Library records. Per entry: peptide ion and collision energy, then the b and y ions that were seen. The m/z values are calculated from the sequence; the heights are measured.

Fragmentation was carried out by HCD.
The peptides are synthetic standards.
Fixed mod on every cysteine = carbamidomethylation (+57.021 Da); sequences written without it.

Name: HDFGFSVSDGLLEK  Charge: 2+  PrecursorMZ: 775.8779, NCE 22
253.0931	999	b(2)
400.1616	285	b(3)
559.3450	428	y(5)
604.2514	285	b(5)
761.4039	143	y(7)
947.5044	285	y(9)
992.4108	285	b(9)
1151.5942	428	y(11)
1162.5164	143	b(11)
1275.6005	143	b(12)
1298.6627	999	y(12)
1404.6431	143	b(13)
1413.6897	285	y(13)

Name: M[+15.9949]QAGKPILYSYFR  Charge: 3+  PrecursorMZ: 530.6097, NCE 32
175.1190	90	y(1)
276.1013	210	b(2)
315.1574	40	b(6) 2+
322.1874	80	y(2)
347.1384	110	b(3)
368.1767	40	y(5) 2+
371.6995	50	b(7) 2+
404.1598	30	b(4)
428.2415	30	b(8) 2+
485.2507	210	y(3)
529.7871	120	y(8) 2+
532.2548	40	b(5)
572.2827	769	y(4)
593.8346	20	y(9) 2+
622.3453	20	y(10) 2+
629.3076	10	b(6)
657.8639	90	y(11) 2+
721.8932	20	y(12) 2+
735.3461	999	y(5)
742.3916	50	b(7)
848.4301	490	y(6)
855.4757	30	b(8)
961.5142	80	y(7)
1058.5669	420	y(8)

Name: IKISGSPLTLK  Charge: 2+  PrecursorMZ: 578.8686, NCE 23
147.1128	10	y(1)
242.1863	460	b(2)
355.2704	140	b(3)
442.3024	30	b(4)
522.3266	330	y(10) 2+
571.3813	10	y(5)
586.3559	10	b(6)
658.4134	20	y(6)
715.4349	110	y(7)
802.4669	450	y(8)
897.5404	40	b(9)
915.5510	999	y(9)
1010.6245	30	b(10)

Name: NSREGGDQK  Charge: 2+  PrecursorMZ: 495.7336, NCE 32
147.1128	150	y(1)
202.0822	20	b(2)
275.1714	210	y(2)
358.1833	30	b(3)
358.6516	20	b(7) 2+
438.7121	20	y(8) 2+
487.2259	270	b(4)
504.2412	20	y(5)
544.2474	20	b(5)
601.2689	40	b(6)
633.2839	20	y(6)
716.2958	999	b(7)
844.3544	160	b(8)

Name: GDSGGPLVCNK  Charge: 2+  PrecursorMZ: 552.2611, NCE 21
147.1128	90	y(1)
173.0557	120	b(2)
260.0877	170	b(3)
261.1557	200	y(2)
317.1092	80	b(4)
365.6995	330	y(6) 2+
374.1306	340	b(5)
394.2102	160	y(7) 2+
421.1864	999	y(3)
422.7209	80	y(8) 2+
466.2369	859	y(9) 2+
520.2548	390	y(4)
523.7504	30	y(10) 2+
584.2675	190	b(7)
633.3389	60	y(5)
683.3359	400	b(8)
730.3916	889	y(6)
787.4131	420	y(7)
843.3665	70	b(9)
844.4346	360	y(8)
931.4666	170	y(9)
957.4095	50	b(10)

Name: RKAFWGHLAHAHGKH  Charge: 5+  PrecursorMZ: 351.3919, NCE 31
143.1053	20	b(2) 2+
156.0768	999	y(1)
178.6239	80	b(3) 2+
239.6297	80	y(4) 2+
252.1581	40	b(4) 2+
275.1483	40	y(5) 2+
284.1717	50	y(2)
285.2033	150	b(2)
295.1610	60	b(7) 3+
336.5143	20	y(9) 3+
341.1932	170	y(3)
343.6777	120	y(6) 2+
345.1977	10	b(5) 2+
355.5214	30	y(10) 3+
356.2405	90	b(3)
373.7085	50	b(6) 2+
379.1963	120	y(7) 2+
402.2211	20	b(10) 3+
417.5479	20	y(11) 3+
435.7383	70	y(8) 2+
442.2379	350	b(7) 2+
478.2521	110	y(4)
498.7800	70	b(8) 2+
503.3089	40	b(4)
504.2677	20	y(9) 2+
532.7785	60	y(10) 2+
534.2985	90	b(9) 2+
549.2892	120	y(5)
602.8279	20	b(10) 2+
625.8181	10	y(11) 2+
686.3481	30	y(6)
689.3882	10	b(5)
746.4097	60	b(6)
757.3853	30	y(7)
870.4693	30	y(8)

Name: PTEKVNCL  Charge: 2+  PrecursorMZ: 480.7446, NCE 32
132.1019	240	y(1)
199.1077	270	b(2)
292.1326	500	y(2)
328.1503	110	b(3)
335.1819	80	b(6) 2+
406.1755	180	y(3)
415.1973	160	b(7) 2+
432.2182	70	y(7) 2+
456.2453	220	b(4)
505.2439	90	y(4)
555.3137	190	b(5)
633.3389	270	y(5)
669.3566	180	b(6)
762.3815	480	y(6)
829.3873	140	b(7)
863.4291	999	y(7)

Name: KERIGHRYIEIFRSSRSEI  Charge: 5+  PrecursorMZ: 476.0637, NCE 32
132.1019	999	y(1)
241.1416	77	b(6) 3+
258.1448	230	b(2)
428.2387	154	b(10) 3+
491.2592	769	y(8) 2+
504.2776	308	y(4)
547.8013	922	y(9) 2+
552.6337	154	y(13) 3+
591.3097	230	y(5)
598.3199	308	y(14) 3+
612.3226	922	y(10) 2+
617.3271	538	y(15) 3+
641.8544	154	b(10) 2+
655.0218	308	y(16) 3+
668.8646	154	y(11) 2+
678.3417	308	y(6)
750.3963	230	y(12) 2+

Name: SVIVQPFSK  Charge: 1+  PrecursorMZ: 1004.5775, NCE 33
147.1128	40	y(1)
187.1077	270	b(2)
234.1448	270	y(2)
300.1918	619	b(3)
381.2133	120	y(3)
399.2602	180	b(4)
478.2660	999	y(4)
606.3246	50	y(5)
705.3930	100	y(6)
818.4771	30	y(7)

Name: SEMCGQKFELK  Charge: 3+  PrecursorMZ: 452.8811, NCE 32
147.1128	909	y(1)
217.0819	859	b(2)
260.1969	899	y(2)
332.7050	20	y(5) 2+
348.1224	30	b(3)
389.2395	120	y(3)
396.7343	10	y(6) 2+
425.2451	160	y(7) 2+
505.2604	999	y(8) 2+
536.3079	370	y(4)
570.7806	809	y(9) 2+
635.3019	90	y(10) 2+
664.4028	260	y(5)
792.4614	50	y(6)
849.4828	599	y(7)
1009.5135	280	y(8)

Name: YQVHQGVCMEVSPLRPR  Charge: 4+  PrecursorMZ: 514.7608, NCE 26
175.1190	10	y(1)
272.1717	20	y(2)
292.1292	190	b(2)
319.7085	30	y(5) 2+
328.6612	20	b(5) 2+
357.1719	70	b(6) 2+
362.2026	20	y(9) 3+
363.2245	60	y(6) 2+
391.1976	20	b(3)
406.7061	60	b(7) 2+
412.7587	200	y(7) 2+
415.5461	190	y(10) 3+
448.5689	20	y(11) 3+
477.2800	430	y(8) 2+
486.7214	70	b(8) 2+
510.2623	60	y(13) 3+
528.2565	50	b(4)
542.8002	659	y(9) 2+
555.9486	250	y(14) 3+
588.9714	609	y(15) 3+
616.7630	10	b(10) 2+
622.8156	999	y(10) 2+
631.6576	140	y(16) 3+
638.4097	10	y(5)
656.3151	30	b(5)
672.3497	50	y(11) 2+
700.8605	180	y(12) 2+
713.3365	130	b(6)
764.8898	190	y(13) 2+
812.4050	140	b(7)
972.4356	30	b(8)

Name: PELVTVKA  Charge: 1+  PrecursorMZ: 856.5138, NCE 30
218.1499	280	y(2)
227.1026	500	b(2)
340.1867	999	b(3)
418.2660	350	y(4)
439.2551	559	b(4)
540.3028	579	b(5)
639.3712	260	b(6)